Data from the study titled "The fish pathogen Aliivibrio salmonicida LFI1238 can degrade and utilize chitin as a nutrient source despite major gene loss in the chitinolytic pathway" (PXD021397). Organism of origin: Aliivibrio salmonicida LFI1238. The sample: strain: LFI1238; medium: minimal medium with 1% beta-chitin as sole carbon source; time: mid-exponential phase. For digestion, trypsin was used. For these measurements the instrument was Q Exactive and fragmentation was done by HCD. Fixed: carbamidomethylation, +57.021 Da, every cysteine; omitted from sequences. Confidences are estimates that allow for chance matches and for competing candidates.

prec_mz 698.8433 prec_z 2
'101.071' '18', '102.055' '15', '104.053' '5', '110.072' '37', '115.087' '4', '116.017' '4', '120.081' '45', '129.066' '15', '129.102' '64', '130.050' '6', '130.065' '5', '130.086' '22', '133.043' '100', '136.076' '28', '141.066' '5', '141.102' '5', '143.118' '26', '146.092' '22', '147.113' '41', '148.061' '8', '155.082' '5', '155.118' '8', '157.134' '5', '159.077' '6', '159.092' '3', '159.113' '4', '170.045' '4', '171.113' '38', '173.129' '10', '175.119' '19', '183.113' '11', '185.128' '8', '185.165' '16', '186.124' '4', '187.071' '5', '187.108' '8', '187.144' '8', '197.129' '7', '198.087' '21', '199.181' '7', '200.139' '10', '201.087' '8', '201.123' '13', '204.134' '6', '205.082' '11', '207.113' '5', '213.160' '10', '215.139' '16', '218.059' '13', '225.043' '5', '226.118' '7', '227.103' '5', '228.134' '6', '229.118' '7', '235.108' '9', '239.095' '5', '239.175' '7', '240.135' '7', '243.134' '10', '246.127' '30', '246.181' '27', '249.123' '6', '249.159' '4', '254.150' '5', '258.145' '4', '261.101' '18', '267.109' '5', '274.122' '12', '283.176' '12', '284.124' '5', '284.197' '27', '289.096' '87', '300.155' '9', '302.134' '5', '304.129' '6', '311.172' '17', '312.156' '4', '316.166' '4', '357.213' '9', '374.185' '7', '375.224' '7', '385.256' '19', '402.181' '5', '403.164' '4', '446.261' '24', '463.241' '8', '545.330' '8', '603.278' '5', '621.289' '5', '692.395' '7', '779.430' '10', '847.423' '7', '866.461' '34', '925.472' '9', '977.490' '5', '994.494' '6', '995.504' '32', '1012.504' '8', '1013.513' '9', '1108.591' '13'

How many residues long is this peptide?
13 residues in total.

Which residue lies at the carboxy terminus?
Lysine, i.e. K.

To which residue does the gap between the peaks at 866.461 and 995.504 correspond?
A difference of 129.043 is observed; it matches glutamate (E), residue mass 129.043.

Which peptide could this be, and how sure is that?
AGCLESSFVAEVK
Certainty: confident
Could also be: none

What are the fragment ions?
133.043 is immonium C(cam), 289.096 is b3, 129.102 is y1-H2O, 120.081 is immonium F, 147.113 is y1, 866.461 is y8, 995.504 is y9, 246.181 is y2, 446.261 is y4, 130.086 is y1-NH3, 261.101 is a3, 101.071 is a2, 102.055 is immonium E, 129.066 is b2, 1108.591 is y10, 779.430 is y7, 357.213 is y3-H2O, 300.155 is VAE internal, 545.330 is y5, 692.395 is y6, 375.224 is y3, 374.185 is a4, 977.490 is y9-H2O, 402.181 is b4, 403.164 is CLE internal